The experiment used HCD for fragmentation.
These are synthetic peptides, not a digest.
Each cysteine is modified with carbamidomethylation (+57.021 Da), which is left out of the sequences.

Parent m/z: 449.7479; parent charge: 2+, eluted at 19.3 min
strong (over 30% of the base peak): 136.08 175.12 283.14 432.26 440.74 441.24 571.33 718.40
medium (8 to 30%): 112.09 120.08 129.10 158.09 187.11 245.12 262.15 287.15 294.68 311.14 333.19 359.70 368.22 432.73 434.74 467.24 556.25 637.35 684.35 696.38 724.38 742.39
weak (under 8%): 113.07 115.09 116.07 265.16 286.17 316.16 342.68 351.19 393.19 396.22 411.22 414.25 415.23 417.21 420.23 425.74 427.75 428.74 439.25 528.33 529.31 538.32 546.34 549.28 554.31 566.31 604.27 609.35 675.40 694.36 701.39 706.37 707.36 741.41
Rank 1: YFRVASR 99%
Chemical formula: C41H63N13O10
Calculated mass: 897.4821 Da
Precursor mass error: -0.9 ppm
Intensity explained: 77%
Observed mass: 897.481 Da
Order not fixed by the main ion series: none
Interpreted peaks:
y1 +R 175.12
y2 +S 262.15
y3 +A 333.19
y4 +V 432.26
y5^2+ +R 294.68
y6^2+ +F 368.22
b2 +YF 311.14
b3 +R 467.24
b4 +V 566.31
b5 +A 637.35
b6 +S 724.38
y1-NH3 158.09
y2-NH3 245.12
y3-NH3 316.16
y4-H2O 414.25
y4-NH3 415.23
y5-NH3 571.33
y5-NH3^2+ 286.17
y6-NH3 718.40
y6-NH3^2+ 359.70
b4-NH3 549.28
b6-H2O 706.37
a2 283.14
a3 439.25
a4 538.32
a5 609.35
a6 696.38
prec-H2O^2+ 440.74
prec-NH3^2+ 441.24
Imm-R-NH3 112.09
Imm-F 120.08
Imm-Y 136.08